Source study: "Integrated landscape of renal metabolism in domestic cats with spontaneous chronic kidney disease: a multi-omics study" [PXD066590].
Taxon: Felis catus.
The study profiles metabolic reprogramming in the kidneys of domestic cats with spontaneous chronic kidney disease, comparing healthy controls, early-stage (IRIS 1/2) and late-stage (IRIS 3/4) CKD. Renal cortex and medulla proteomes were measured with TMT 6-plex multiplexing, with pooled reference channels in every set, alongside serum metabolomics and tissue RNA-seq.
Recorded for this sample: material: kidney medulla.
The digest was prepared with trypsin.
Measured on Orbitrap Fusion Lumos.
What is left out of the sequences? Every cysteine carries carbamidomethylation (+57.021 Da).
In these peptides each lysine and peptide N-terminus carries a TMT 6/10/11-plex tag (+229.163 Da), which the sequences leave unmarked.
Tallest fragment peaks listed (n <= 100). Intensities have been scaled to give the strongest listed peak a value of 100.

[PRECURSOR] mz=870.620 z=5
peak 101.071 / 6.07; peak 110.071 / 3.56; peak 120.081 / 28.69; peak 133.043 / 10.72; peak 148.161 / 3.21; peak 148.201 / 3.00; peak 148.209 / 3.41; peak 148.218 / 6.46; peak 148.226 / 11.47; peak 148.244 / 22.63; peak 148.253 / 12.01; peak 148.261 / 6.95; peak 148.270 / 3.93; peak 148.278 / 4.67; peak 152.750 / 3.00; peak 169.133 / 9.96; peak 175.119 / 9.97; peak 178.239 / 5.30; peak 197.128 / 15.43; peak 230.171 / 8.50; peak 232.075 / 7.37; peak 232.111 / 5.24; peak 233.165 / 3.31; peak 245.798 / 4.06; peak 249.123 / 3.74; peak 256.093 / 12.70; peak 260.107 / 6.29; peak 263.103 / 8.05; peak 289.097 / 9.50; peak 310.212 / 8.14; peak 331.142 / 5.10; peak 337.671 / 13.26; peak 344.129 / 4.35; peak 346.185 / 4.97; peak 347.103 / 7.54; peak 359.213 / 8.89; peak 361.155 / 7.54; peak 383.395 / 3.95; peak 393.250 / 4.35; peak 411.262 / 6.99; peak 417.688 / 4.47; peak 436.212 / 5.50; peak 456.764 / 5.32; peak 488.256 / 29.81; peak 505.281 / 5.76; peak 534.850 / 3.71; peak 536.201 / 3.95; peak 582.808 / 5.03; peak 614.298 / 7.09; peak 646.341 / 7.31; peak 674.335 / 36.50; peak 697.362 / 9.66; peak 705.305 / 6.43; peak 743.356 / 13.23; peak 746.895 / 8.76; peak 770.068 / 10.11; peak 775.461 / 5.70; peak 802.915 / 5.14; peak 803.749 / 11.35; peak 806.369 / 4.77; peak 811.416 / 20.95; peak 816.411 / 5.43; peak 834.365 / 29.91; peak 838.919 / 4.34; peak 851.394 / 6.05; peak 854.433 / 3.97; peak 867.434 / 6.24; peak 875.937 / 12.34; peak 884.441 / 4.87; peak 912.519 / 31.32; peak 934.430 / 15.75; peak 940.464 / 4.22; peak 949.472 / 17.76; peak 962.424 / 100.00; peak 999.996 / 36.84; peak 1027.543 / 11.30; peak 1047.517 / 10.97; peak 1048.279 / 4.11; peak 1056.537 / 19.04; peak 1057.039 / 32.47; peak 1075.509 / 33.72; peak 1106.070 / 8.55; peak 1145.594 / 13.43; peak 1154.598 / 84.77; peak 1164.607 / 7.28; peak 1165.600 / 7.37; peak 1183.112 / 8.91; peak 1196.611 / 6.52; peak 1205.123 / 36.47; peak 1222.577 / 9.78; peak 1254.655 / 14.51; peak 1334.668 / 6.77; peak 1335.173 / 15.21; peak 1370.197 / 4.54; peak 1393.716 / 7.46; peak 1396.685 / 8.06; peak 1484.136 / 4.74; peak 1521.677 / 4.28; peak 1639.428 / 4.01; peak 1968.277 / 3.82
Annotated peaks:
101.071	immonium Q
110.071	immonium H
120.081	immonium F
133.043	immonium C(cam)
169.133	int PV-28
175.119	y1
197.128	int PV
230.171	cleaved tag
232.075	int AC
232.111	int CV-28
249.123	int TF
260.107	int CV
263.103	int FD
289.097	int CQ
310.212	int PVL
331.142	int ACV
347.103	int DAC
359.213	b1
361.155	int CVT
411.262	int TPVL
456.764	y5^2
488.256	b2
582.808	y7^2
646.341	a3
674.335	b3
697.362	y9^2
746.895	y10^2
770.068	y17^3
775.461	y4
803.749	y18^3
806.369	a4
811.416	y11^2
834.365	b4
875.937	y12^2
912.519	y5
934.430	a5
940.464	y13-18^2
949.472	y13^2
962.424	b5
999.996	y14^2
1027.543	y6
1047.517	a6
1056.537	y15^2
1057.039	y15^2 13C
1075.509	b6
1106.070	y16^2
1145.594	y17-18^2
1154.598	y17^2
1164.607	y7
1165.600	y7 13C
1196.611	y18-17^2
1205.123	y18^2
1222.577	b7
1254.655	y19^2
1334.668	y20^2
1335.173	y20^2 13C
1370.197	y21^2
1393.716	y9
Rank 1: EEWCQIFDGTDACVTPVLTFEEVTQHDHNKER (confidence 99%)
Mods: only the fixed ones
Calculated mass: 4348.0571 Da
Taxon: Felis catus
Order not shown by the fragments: D8-D11, T24-Q25, N29-E31